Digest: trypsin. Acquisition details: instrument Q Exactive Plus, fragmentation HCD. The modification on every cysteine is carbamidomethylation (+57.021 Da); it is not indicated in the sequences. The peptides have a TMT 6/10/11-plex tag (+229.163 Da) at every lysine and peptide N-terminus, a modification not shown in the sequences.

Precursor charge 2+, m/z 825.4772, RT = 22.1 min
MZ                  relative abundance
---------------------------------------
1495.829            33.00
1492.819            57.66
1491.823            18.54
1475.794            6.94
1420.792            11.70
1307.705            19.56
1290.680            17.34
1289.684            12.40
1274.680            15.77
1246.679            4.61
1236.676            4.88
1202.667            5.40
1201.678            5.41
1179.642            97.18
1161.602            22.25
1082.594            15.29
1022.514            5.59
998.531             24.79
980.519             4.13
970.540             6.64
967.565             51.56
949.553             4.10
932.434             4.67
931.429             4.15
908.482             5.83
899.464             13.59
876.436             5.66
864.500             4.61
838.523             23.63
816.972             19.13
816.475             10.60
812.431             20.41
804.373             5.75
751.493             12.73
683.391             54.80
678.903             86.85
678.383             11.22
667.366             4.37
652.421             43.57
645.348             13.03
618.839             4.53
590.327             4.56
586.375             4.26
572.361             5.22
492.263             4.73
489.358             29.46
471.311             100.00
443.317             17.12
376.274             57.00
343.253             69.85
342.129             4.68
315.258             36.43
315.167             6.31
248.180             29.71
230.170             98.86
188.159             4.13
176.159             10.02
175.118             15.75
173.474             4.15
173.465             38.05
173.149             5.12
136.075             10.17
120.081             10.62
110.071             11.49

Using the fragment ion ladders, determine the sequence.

The precursor sits at m/z 825.4772 with charge 2+, so the neutral mass is 1648.940 Da.

From a start of water plus a proton (19.018), the y ions read from the C-terminal end:
y1 376.274: +357.256 = K(+229.16)
y2 489.358: +113.084 = L/I
y3 652.421: +163.063 = Y
y4 751.493: +99.072 = V
y5 838.523: +87.030 = S
y6 967.565: +129.042 = E
y7 1082.594: +115.029 = a gap consistent with D
y8 1179.642: +97.048 = P
y9 1307.705: +128.063 = Q
Remaining mass between the last y ion and MH+: 342.24 = L/I with the terminal +229.16

Take a proton (1.007) as the start and read the b series from the N-terminus:
b1 343.253: +342.246 = L/I with the terminal +229.16
b2 471.311: +128.058 = Q
b4 683.391: +212.080 = a gap that could be D + P
b5 812.431: +129.040 = E
b6 899.464: +87.033 = S
b7 998.531: +99.067 = V
b8 1161.602: +163.071 = Y
b9 1274.680: +113.078 = L/I
Between the last b ion and the whole peptide (MH+ - H2O): 357.26 = K(+229.16)

Partial sequence: LQP<115.029>ESVYLK. Each L may be isoleucine.

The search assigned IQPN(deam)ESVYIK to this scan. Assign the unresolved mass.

115.029: N(deam), 115.027 by calculation
Its calculated mass is 1648.944 Da, and the precursor gives 1648.940.

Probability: 0.99
Matched peaks: 136.075: imm(Y); 230.170: tag ion; 315.258: a1; 342.129: int PN(deam)E; 343.253: b1; 376.274: y1; 443.317: a2; 471.311: b2; 489.358: y2; 590.327: y8(2+); 645.348: y9-18(2+); 652.421: y3; 683.391: b4; 751.493: y4; 812.431: b5; 816.475: precursor-18(2+); 816.972: precursor-17(2+); 838.523: y5; 899.464: b6; 949.553: y6-18; 967.565: y6; 970.540: a7; 980.519: b7-18; 998.531: b7; 1082.594: y7; 1161.602: b8; 1179.642: y8; 1246.679: a9; 1274.680: b9; 1289.684: y9-18; 1290.680: y9-17; 1307.705: y9